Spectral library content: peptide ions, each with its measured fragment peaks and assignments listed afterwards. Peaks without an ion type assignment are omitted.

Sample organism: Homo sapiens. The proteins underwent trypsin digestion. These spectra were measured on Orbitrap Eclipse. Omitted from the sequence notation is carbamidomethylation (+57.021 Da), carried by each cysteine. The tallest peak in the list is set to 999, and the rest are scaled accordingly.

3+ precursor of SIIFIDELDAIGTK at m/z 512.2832
• 173.128 557 (a2)
• 201.123 265 (b2)
• 233.164 239 (int(IF-CO))
• 245.077 85 (int(DE))
• 261.159 144 (int(IF))
• 305.182 297 (y3)
• 314.207 201 (b3)
• 374.244 74 (int(IIF))
• 418.266 124 (y4)
• 443.266 59 (b4-H2O)
• 461.276 193 (b4)
• 489.271 72 (int(IFID))
• 489.303 207 (y5)
• 604.329 999 (y6)
• 671.381 67 (b6-H2O)
• 689.389 61 (b6)
• 717.413 229 (y7)
• 818.428 106 (b7)
• 846.453 72 (y8)
• 961.482 275 (y9)
• 1074.566 160 (y10)
Reliability: firm, 99%

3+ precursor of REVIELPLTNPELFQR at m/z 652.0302
• 175.119 52 (y1)
• 370.719 83 (b6 2+)
• 395.216 316 (y6 2+)
• 419.245 191 (b7 2+)
• 450.246 85 (y3)
• 452.238 60 (y7 2+)
• 475.787 53 (b8 2+)
• 517.305 61 (b9-H2O 2+)
• 526.311 101 (b9 2+)
• 563.330 113 (y4)
• 574.327 69 (b10-H2O 2+)
• 607.830 163 (y10 2+)
• 627.346 346 (b5)
• 646.026 95 (precursor-H2O 3+)
• 646.356 301 (precursor-NH3 3+)
• 692.372 81 (y5)
• 712.435 67 (a6)
• 740.430 999 (b6)
• 789.425 821 (y6)
• 903.468 282 (y7)
• 950.566 251 (b8)
• 1004.515 244 (y8)
• 1033.604 79 (b9-H2O)
• 1051.614 104 (b9)
• 1165.656 155 (b10)
• 1214.651 69 (y10)
Reliability: firm, 99%

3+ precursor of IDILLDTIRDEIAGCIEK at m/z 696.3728
• 199.180 70 (int(IL-CO))
• 201.123 116 (a2)
• 227.175 58 (int(IL))
• 229.118 309 (b2)
• 258.145 32 (y2-H2O)
• 276.155 40 (y2)
• 314.207 27 (a3)
• 342.202 343 (b3)
• 389.239 24 (y3)
• 427.291 43 (a4)
• 455.286 185 (b4)
• 568.370 52 (b5)
• 595.795 57 (y10 2+)
• 606.291 86 (y5)
• 620.336 46 (y16 3+)
• 620.670 72 (y16 3+ 13C)
• 649.353 40 (b11 2+)
• 652.337 54 (y11 2+)
• 677.328 151 (y6)
• 690.371 38 (precursor-H2O 3+)
• 702.861 161 (y12 2+)
• 760.374 567 (y13 2+)
• 790.413 48 (y7)
• 807.911 35 (y14-H2O 2+)
• 816.916 999 (y14 2+)
• 864.453 22 (y15-H2O 2+)
• 873.458 841 (y15 2+)
• 921.492 20 (y16-NH3 2+)
• 930.000 647 (y16 2+)
• 987.513 480 (y17 2+)
• 1034.481 35 (y9)
• 1297.697 47 (b11)
Reliability: firm, 99%